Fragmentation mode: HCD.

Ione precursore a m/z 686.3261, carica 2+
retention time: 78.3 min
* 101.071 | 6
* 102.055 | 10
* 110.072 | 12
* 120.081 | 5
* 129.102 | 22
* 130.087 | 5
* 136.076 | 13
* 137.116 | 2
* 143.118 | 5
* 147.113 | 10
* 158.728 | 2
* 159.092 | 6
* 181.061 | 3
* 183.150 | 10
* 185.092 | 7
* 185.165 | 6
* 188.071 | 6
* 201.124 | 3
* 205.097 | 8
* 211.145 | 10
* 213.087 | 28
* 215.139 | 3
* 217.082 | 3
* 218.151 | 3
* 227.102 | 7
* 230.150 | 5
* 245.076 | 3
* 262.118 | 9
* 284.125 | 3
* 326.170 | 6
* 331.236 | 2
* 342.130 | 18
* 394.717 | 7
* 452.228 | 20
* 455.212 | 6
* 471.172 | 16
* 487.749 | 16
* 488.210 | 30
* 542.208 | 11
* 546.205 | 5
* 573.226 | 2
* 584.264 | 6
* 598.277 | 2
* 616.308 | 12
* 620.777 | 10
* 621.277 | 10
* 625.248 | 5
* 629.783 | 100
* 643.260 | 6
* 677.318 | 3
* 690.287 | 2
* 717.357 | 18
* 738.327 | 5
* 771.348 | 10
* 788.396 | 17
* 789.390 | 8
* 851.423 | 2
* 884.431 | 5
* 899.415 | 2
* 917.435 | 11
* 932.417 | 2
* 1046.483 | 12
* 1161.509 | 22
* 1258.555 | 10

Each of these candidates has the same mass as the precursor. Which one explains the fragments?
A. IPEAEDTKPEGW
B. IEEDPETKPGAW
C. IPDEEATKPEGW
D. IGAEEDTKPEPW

Candidate C. Counting the matched b and y ions gives 10 for A, 5 for B, 16 for C and 3 for D.

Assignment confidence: very strong
Annotated peaks: Imm-E = 102.055 | Imm-W = 159.092 | a2 = 183.150 | internal PD-CO = 185.092 | y1 = 205.097 | b2 = 211.145 | internal PD = 213.087 | internal DE-CO = 217.082 | internal PE = 227.102 | internal TK = 230.150 | internal DE = 245.076 | y2 = 262.118 | internal PEG = 284.125 | b3 = 326.170 | internal PDE = 342.130 | b4 = 455.212 | internal PDEE = 471.172 | y4 = 488.210 | internal PDEEA = 542.208 | b5 = 584.264 | y5 = 616.308 | y11-H2O++ = 620.777 | y11-NH3++ = 621.277 | y11++ = 629.783 | internal PDEEAT = 643.260 | parent-H2O++ = 677.318 | y6 = 717.357 | b7-H2O = 738.327 | y7 = 788.396 | b8 = 884.431 | y8-H2O = 899.415 | y8 = 917.435 | y9 = 1046.483 | y10 = 1161.509 | y11 = 1258.555